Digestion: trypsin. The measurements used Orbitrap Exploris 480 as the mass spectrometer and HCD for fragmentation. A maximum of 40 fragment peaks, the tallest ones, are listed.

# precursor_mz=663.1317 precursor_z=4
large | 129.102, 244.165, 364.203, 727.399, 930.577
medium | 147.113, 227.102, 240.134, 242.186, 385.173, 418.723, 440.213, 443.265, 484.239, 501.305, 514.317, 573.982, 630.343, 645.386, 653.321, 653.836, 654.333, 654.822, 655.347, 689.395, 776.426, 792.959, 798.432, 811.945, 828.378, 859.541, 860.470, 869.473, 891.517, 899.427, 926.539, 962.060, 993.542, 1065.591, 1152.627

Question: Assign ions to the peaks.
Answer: 147.113: y1, 244.165: y2, 501.305: y5, 630.343: y6, 727.399: y7, 364.203: y7(2+), 798.432: y8, 869.473: y9, 1065.591: y11, 1152.627: y12, 776.426: y16(2+), 811.945: y17(2+), 860.470: y18(2+), 573.982: y18(3+), 242.186: b2, 859.541: b8, 930.577: b9, 514.317: b10(2+), 792.959: b16(2+), 926.539: b19(2+), 962.060: b20(2+), 129.102: y1-H2O, 227.102: int. PE, 240.134: int. AAP, 385.173: int. APES, 440.213: int. PAAAE, 484.239: int. PESAV

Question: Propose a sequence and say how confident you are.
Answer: LKVFKTAAAPAAAEKSPVAAPESAVPK 99%

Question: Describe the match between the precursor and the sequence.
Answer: theoretical_mz=663.1298; error=+2.8 ppm.

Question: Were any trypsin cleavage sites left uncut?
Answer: Yes, 3: after K2, K5 and K15.